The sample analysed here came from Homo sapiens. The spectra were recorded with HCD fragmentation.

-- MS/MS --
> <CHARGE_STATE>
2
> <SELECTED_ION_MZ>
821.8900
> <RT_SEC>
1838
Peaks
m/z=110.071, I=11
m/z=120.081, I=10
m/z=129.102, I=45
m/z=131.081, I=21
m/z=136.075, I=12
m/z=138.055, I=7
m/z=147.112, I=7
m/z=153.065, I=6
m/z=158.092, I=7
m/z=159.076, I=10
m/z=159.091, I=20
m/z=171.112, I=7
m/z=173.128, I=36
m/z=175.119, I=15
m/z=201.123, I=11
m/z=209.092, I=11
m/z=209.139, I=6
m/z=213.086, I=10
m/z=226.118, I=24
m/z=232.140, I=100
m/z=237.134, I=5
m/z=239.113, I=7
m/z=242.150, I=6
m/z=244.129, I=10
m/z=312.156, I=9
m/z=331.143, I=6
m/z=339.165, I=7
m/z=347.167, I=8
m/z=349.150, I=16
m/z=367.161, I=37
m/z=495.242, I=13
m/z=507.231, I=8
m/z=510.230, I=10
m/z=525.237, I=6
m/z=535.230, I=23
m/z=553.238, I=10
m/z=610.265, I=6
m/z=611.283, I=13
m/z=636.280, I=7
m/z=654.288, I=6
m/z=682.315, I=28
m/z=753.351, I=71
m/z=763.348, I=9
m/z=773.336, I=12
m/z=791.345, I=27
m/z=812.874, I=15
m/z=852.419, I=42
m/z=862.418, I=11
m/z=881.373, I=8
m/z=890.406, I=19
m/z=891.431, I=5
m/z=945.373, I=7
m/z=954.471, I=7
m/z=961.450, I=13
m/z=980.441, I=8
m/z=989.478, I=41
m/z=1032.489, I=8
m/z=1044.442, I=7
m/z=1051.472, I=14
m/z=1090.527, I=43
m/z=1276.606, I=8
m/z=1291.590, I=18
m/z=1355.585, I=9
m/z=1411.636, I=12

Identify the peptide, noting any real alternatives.
(-17.03)-QPGTWTHVAATYDGR
Estimated probability: 0.90

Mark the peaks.
y2 232.140, y7 753.351, y10 1090.527, y8 852.419, y9 989.478, b4 367.161, y6 682.315, b7 791.345, internal AAT-H2O 226.118, b5-H2O 535.230, internal GT-CO 131.081, immonium W 159.091, b8 890.406, b4-H2O 349.150, p-H2O^2+ 812.874, y1 175.119, b9 961.450, y5 611.283, y9^2+ 495.242, b13 1411.636, immonium Y 136.075, b7-H2O 773.336, b2 209.092, immonium H 110.071, a8 862.418, b5 553.238, internal AAT 244.129, y4 510.230, internal GT 159.076, a7 763.348, y3 347.167, b10 1032.489, y11 1276.606, internal TH 239.113, y1-NH3 158.092, a4 339.165, b6-H2O 636.280, internal VA 171.112, b6 654.288, internal VAA 242.150, internal HV-CO 209.139, internal HV 237.134